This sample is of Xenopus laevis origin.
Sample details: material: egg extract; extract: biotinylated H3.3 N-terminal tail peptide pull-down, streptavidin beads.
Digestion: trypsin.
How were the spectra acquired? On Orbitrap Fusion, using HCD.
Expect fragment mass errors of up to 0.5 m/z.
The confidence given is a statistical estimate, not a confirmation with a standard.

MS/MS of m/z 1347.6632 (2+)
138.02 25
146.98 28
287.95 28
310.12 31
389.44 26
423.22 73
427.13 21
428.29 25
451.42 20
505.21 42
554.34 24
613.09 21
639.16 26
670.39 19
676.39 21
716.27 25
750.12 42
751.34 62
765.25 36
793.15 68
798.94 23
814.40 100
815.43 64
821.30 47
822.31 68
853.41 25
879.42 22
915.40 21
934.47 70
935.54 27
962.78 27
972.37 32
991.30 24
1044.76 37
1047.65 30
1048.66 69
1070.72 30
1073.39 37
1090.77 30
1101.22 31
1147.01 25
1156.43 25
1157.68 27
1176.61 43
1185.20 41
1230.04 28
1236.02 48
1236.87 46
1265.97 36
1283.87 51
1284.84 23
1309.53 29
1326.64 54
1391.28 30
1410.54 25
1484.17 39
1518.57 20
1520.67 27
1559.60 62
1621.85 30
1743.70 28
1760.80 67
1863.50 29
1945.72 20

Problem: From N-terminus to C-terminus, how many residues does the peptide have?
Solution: A total of 23 residues.

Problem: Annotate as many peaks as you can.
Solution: 146.98 y1 | 310.12 y2 | 423.22 y3 | 554.34 y4 | 814.40 y6 | 915.40 y7 | 972.37 y8 | 1073.39 y9 | 716.27 y12 2+ | 1518.57 y13 | 1760.80 y15 | 427.13 b4 | 613.09 b5 | 821.30 b7 | 934.47 b8 | 1047.65 b9 | 1176.61 b10 | 1621.85 b14 | 1743.70 y15-NH3 | 815.43 y6 iso1 | 935.54 b8 iso1

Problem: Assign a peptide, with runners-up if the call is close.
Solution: AQQVWHAIIESQTETGTPYMLYK, probability 0.99

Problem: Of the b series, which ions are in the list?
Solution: b4, b5, b7, b8, b9, b10 and b14.

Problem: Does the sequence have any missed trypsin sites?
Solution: Count: 0.

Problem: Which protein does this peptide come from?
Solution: Ribonucleoside-diphosphate reductase (rrm1.L, Q6GM88), residues 386 to 408 (shared; other genes: 2).

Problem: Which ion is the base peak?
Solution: The peak at m/z 814.40 is y6: the last 6 residues (PYMLYK), charge 1+.